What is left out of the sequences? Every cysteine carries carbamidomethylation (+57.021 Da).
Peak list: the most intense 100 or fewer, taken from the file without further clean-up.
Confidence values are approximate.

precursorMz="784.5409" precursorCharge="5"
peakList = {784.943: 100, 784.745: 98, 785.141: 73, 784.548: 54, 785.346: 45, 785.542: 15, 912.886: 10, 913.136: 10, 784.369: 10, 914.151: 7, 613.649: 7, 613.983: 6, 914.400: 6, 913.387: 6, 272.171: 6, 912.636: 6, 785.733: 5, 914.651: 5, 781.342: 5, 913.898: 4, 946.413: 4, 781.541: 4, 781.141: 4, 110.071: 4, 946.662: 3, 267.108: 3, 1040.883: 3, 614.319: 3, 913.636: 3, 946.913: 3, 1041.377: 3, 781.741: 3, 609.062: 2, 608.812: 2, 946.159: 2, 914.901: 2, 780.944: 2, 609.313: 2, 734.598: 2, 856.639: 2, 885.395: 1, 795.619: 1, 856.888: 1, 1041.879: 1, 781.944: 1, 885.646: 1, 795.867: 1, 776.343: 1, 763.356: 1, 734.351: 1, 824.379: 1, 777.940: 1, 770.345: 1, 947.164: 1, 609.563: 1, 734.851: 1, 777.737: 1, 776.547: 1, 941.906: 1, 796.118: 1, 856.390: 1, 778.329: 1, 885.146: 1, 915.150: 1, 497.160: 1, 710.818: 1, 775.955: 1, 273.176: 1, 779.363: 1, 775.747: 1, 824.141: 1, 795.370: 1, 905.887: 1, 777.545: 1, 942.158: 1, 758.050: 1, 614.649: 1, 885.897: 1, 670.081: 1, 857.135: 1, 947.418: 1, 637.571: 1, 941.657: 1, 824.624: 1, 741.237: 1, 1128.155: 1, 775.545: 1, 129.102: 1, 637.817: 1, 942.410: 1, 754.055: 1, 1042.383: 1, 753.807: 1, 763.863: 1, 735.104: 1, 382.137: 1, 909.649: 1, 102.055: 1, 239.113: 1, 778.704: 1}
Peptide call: HEDDEDEDEEEDQPRPDHPPQRPSRPEQQEPR
Conf.: high
Molecular formula: C158H236N52O66
Error: -0.7 ppm
Order not fixed by the main ion series: H1-E2, E5-D6, E7-D17, H18-E30, P31-R32
Peak identities: 102.055: imm(E); 110.071: imm(H); 239.113: a2; 267.108: b2; 272.171: y2; 273.176: y2 isotope; 382.137: b3; 497.160: b4; 613.649: y15³⁺; 613.983: y15³⁺ isotope; 614.319: y15³⁺ 2nd isotope; 614.649: y15³⁺ 3rd isotope; 741.237: b6; 780.944: prec-H2O⁵⁺; 781.141: prec-NH3⁵⁺; 781.342: prec-NH3⁵⁺ isotope; 781.541: prec-NH3⁵⁺ 2nd isotope; 781.741: prec-NH3⁵⁺ 3rd isotope; 1040.883: b17²⁺; 1041.377: b17²⁺ isotope; 1041.879: b17²⁺ 2nd isotope; 1042.383: b17²⁺ 3rd isotope

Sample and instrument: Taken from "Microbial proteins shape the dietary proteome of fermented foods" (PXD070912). Experimental condition: material: tempeh; extract: SDS lysate, S-Trap tryptic peptides. Protease: trypsin. The spectra come from Orbitrap Exploris 480, and fragmentation was by HCD.